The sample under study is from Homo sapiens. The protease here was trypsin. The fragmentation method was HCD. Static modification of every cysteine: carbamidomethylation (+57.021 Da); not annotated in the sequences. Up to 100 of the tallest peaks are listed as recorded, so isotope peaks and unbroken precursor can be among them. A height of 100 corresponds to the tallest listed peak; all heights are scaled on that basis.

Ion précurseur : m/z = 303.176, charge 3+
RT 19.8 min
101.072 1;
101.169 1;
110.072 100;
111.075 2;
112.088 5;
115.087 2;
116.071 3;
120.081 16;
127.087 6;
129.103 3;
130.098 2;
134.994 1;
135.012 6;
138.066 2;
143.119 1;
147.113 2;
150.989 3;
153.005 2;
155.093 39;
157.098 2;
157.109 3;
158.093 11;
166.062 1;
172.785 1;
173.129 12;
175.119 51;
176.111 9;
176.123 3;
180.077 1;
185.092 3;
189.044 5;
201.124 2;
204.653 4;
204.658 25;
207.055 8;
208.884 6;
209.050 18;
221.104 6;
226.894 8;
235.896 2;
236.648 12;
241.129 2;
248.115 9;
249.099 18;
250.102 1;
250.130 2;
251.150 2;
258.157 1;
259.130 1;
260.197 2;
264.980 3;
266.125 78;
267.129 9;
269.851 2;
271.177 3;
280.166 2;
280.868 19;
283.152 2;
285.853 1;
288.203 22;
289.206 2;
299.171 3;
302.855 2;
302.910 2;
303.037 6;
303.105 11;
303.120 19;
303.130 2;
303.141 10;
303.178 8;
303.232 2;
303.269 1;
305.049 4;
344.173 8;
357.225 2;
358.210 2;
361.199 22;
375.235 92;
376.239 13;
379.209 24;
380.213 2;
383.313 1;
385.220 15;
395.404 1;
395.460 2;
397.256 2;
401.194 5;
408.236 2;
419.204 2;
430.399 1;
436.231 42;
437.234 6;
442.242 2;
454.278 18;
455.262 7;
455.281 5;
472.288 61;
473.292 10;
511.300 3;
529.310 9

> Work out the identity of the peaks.
175.119: y1; 288.203: y2; 375.235: y3; 472.288: y4; 236.648: y4^2; 529.310: y5; 266.125: b2; 379.209: b3; 436.231: b4; 157.109: y1-H2O; 158.093: y1-NH3; 271.177: y2-NH3; 357.225: y3-H2O; 358.210: y3-NH3; 454.278: y4-H2O; 455.262: y4-NH3; 511.300: y5-H2O; 248.115: b2-H2O; 249.099: b2-NH3; 361.199: b3-H2O; 419.204: b4-NH3; 408.236: a4; 303.178: parent^3; 157.098: PS-CO internal; 173.129: SL-CO internal; 185.092: PS internal; 201.124: SL internal; 299.171: QLG internal; 101.072: immonium Q; 110.072: immonium H; 112.088: immonium R-NH3; 111.075: immonium H iso1; 176.123: y1 iso1; 250.102: b2-NH3 iso1; 267.129: b2 iso1; 289.206: y2 iso1; 376.239: y3 iso1; 380.213: b3 iso1; 437.234: b4 iso1; 455.281: y4-H2O iso1; 473.292: y4 iso1

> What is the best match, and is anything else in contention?
HQLGPSLR (very high, 99%)

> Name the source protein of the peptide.
Lysine-specific demethylase 2B (KDM2B, Q8NHM5), residues 1010 to 1017.